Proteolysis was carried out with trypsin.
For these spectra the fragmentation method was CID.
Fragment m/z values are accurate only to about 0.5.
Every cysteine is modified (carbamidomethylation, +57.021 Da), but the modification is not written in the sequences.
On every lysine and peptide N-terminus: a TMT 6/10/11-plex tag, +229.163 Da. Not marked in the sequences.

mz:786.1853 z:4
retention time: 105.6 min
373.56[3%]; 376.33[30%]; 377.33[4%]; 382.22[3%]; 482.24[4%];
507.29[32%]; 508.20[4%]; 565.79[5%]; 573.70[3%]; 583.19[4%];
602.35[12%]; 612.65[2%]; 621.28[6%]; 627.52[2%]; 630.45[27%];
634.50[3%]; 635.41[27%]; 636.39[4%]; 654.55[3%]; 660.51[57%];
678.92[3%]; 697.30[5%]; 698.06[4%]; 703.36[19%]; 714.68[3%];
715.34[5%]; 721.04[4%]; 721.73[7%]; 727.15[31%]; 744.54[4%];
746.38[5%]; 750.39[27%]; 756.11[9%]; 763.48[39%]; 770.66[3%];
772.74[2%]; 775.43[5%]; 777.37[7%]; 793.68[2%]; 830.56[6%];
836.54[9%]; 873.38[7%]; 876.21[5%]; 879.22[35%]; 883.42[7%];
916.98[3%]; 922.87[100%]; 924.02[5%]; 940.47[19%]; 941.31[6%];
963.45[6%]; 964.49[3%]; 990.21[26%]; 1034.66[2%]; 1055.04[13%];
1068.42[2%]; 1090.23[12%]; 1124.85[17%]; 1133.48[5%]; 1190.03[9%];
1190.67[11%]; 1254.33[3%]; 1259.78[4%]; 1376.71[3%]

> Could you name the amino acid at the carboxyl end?
Lysine, i.e. K.

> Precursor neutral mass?
The m/z less the proton mass (1.00728), all multiplied by 4, is 3140.712 Da.

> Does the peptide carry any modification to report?
Modifications to report: none.

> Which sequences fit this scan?
1. AKPVFEEPPNPTNVEASLQQMK: 0.99

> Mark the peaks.
y1+ at 376.33 | y1+ isotope at 377.33 | y2+ at 507.29 | y2+ isotope at 508.20 | a2+ or b7++ at 630.45 | y3+ at 635.41 | y3+ isotope at 636.39 | y4+ at 763.48 | b13++ at 940.47 | y6+ at 963.45 | y6+ isotope at 964.49 | b14++ at 990.21 | y7+ at 1034.66 | b15++ at 1055.04 | b16++ at 1090.23 | b17-H2O++ at 1124.85 | b18++ at 1190.03 | b19++ at 1254.33 | b7+ at 1259.78 | y10+ at 1376.71

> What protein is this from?
Tropomodulin-2 (Tmod2, Q9JKK7), residues 172 to 193.

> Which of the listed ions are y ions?
y1, y2, y3, y4, y6, y7 and y10.

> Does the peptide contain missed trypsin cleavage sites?
Zero missed sites.

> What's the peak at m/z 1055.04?
Assignment for m/z 1055.04: b15++, i.e. the first 15 residues (AKPVFEEPPNPTNVE), charge 2+.